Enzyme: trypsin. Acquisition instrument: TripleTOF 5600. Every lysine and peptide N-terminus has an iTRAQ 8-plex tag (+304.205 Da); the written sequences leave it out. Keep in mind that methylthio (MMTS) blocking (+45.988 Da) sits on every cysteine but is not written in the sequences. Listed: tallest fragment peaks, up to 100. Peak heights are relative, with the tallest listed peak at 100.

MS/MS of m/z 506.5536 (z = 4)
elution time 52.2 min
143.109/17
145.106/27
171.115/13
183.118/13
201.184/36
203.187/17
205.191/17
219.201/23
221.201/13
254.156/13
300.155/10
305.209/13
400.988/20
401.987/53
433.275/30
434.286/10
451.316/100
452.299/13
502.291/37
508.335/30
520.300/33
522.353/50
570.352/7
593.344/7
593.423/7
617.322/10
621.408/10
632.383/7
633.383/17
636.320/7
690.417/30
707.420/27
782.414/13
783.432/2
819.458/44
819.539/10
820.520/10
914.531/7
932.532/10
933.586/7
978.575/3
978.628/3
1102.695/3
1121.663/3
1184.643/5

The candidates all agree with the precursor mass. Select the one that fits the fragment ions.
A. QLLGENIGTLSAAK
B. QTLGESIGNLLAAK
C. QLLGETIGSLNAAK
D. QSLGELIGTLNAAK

The peptide is QSLGELIGTLNAAK (D). b and y ions matched to peaks: 3 for A, 4 for B, 4 for C and 10 for D.

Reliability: 99%
Interpreted peaks: {"y1": 451.32, "y2": 522.35, "b5": 819.46, "precursor-NH3⁴⁺": 502.29, "b2": 520.30, "b1": 433.28, "b4": 690.42, "b3": 633.38, "cleaved tag": 305.21, "b6": 932.53, "int(LGE)": 300.16, "y1-NH3": 434.29, "y5": 820.52, "b6-H2O": 914.53, "y7": 978.58}